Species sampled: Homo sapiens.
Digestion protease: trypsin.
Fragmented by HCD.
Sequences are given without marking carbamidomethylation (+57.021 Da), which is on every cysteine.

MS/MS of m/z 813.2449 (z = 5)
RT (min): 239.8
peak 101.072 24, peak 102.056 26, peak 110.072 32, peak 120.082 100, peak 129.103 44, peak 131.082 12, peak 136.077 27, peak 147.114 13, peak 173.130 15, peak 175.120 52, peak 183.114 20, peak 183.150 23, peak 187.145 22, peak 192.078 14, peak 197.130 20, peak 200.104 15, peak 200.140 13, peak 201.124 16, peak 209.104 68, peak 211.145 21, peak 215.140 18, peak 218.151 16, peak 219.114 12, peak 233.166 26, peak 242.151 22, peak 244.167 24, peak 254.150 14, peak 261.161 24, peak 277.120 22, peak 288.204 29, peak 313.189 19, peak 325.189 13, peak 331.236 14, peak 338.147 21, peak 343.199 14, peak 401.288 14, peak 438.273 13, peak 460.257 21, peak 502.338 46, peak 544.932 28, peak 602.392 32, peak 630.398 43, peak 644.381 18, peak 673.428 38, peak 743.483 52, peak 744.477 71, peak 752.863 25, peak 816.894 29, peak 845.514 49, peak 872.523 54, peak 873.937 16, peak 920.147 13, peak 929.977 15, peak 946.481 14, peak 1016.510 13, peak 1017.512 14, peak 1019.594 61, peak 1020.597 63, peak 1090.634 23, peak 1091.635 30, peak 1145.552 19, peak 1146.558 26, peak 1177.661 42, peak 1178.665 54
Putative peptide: AHECLGEALRVMHQIISKYPLLNTVETLTAAGTLIAK
Confidence: strong
Theoretical neutral mass: 4061.1806 Da | Mass error: +1.9 ppm | Observed mass: 4061.188 Da | Order not shown by the fragments: A1-H2, C4-H13, S17-T24, V25-L28, T29-A30, G32-L34
Peaks accounted for: b2 209.104; y9 845.514; y1-H2O 129.103; y7 673.428; y6 602.392; Imm-H 110.072; b14²⁺ 816.894; b14³⁺ 544.932; Imm-Y 136.077; Imm-E 102.056; b13²⁺ 752.863; Imm-Q 101.072; b3 338.147; y13²⁺ 644.381; y2 218.151; y2-NH3 201.124; int(AAG) 200.104; b16²⁺ 929.977; int(AGTL) 343.199; y3 331.236; y1 147.114; int(PLLN) 438.273; y2-H2O 200.140
Likely interfering peptide: LFAQLAGEDAEISAFELQTILR/3 at m/z 812.43, with y1 175.120; b2 261.161; y2 288.204; y3 401.288; b4 460.257; y4 502.338; y5 630.398; y6 743.483; y7 872.523; b10 1016.510; y8 1019.594; y9 1090.634; b11 1145.552; y10 1177.661